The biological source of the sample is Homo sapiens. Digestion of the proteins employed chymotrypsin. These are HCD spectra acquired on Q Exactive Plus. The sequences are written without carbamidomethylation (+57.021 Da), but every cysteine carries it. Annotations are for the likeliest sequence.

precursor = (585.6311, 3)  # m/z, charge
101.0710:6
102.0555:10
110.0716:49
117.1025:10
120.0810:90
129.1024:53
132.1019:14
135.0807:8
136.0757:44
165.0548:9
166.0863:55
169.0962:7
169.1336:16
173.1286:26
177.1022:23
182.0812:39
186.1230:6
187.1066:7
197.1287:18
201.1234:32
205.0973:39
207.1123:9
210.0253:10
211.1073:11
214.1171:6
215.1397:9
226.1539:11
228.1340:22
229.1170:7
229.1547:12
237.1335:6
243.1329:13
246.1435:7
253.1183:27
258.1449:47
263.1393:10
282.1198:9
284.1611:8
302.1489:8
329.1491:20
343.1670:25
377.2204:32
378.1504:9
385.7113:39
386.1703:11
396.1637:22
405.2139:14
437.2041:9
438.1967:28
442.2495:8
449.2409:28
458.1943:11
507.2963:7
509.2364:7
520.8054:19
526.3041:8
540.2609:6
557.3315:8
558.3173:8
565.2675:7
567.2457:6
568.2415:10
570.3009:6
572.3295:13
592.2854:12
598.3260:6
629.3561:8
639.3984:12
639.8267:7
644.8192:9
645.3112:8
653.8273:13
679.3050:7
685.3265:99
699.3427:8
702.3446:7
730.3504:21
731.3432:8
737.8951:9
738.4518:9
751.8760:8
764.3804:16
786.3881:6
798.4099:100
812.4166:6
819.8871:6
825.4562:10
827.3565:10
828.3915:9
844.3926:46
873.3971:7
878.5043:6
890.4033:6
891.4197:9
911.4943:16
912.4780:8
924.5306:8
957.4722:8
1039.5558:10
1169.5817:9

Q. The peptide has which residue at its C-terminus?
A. It is phenylalanine (F).

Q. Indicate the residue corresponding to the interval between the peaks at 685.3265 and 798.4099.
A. Gap of 113.0834 observed, consistent with residue mass 113.0841 for leucine or isoleucine (L/I).

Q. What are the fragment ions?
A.
y1+ +F: 166.0863
y2+ +S: 253.1183
y4+ +PV: 449.2409
y7+ +GSH: 730.3504
y8+ +N: 844.3926
y9+ +L: 957.4722
y14++: 764.3804
b2+ +VQ: 228.1340
b5+ +ARD: 570.3009
b6+ +D: 685.3265
b6++: 343.1670
b7+ +I: 798.4099
b8+ +L: 911.4943
b11+ +NGS: 1169.5817
b12++ +H: 653.8273
b2-NH3+: 211.1073
b12-H2O++: 644.8192
b12-NH3++: 645.3112
VS-H2O internal: 169.0962
PV-CO internal: 169.1336
VS internal: 187.1066
PV internal: 197.1287
DI-CO internal: 201.1234
DI internal: 229.1170
GSH internal: 282.1198
PVS internal: 284.1611
NGSH internal: 396.1637
Q immonium: 101.0710
H immonium: 110.0716
F immonium: 120.0810

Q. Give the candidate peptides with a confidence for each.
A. VQARDDILNGSHPVSF
Reliability: 0.99

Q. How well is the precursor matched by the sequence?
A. The calculated m/z equals 585.6322; accordingly, the error equals -1.9 ppm.